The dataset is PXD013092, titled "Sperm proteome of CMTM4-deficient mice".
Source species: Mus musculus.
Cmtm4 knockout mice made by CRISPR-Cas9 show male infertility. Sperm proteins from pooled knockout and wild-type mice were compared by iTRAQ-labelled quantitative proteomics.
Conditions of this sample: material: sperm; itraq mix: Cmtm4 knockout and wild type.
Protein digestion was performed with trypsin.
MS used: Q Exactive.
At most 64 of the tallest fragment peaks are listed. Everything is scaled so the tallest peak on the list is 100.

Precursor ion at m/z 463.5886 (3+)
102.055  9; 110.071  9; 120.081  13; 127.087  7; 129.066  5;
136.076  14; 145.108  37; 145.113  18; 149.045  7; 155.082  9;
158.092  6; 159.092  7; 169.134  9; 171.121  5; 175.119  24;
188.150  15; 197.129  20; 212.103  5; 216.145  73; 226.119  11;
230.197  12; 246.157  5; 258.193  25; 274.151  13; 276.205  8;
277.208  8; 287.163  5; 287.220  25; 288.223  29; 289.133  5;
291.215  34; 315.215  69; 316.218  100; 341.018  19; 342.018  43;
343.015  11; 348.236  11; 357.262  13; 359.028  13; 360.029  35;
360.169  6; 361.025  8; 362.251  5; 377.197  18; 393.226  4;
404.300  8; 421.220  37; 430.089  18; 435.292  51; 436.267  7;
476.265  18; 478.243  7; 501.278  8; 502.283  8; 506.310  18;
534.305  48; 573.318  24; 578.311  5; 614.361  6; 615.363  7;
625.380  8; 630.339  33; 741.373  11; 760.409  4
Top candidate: (+144.10)-EFLPQGPVAMR
Probability: 99%
Not ruled out: none
PTMs: an iTRAQ 4-plex tag on the N-terminus; Cleavages seen: 8 of 10; Precursor neutral mass: 1387.744 Da
Annotated peaks:
- Imm-E, 102.055
- Imm-F, 120.081
- tag ion, 145.108
- y1-NH3+, 158.092
- y1+, 175.119
- a1+, 246.157
- b1+, 274.151
- y5++, 287.163
- y2-NH3+, 289.133
- y3-NH3+, 360.169
- y3+, 377.197
- a2+, 393.226
- b2+, 421.220
- y4+, 476.265
- a3+, 506.310
- b3+, 534.305
- y5+, 573.318
- y6+, 630.339
- y7-NH3+, 741.373